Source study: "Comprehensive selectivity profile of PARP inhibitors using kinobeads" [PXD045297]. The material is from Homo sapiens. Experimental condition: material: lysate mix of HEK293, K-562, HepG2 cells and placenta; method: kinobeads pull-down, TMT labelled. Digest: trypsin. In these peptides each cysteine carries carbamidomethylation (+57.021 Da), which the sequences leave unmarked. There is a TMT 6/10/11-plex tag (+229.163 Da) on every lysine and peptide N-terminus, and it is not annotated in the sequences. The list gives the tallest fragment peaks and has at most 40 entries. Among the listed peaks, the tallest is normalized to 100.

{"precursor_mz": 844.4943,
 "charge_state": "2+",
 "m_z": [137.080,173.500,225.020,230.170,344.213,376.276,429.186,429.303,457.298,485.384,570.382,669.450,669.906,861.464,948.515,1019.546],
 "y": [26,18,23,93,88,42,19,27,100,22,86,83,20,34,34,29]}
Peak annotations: 457.298 b2, 230.170 intact tag, 344.213 b1, 570.382 b3, 669.450 b4, 376.276 y1, 948.515 y6, 861.464 y5, 1019.546 y7, 429.303 a2
Sequence: NILVASPECVK
Posterior probability: 99%
Modified residues: only the fixed ones; Theoretical neutral mass: 1686.9744 Da; Backbone bonds with an ion: 7 of 10; Protein: Protein-tyrosine kinase 2-beta (PTK2B, Q14289); Position in protein: 554-564; Taxon: Homo sapiens; Precursor neutral mass: 1686.974 Da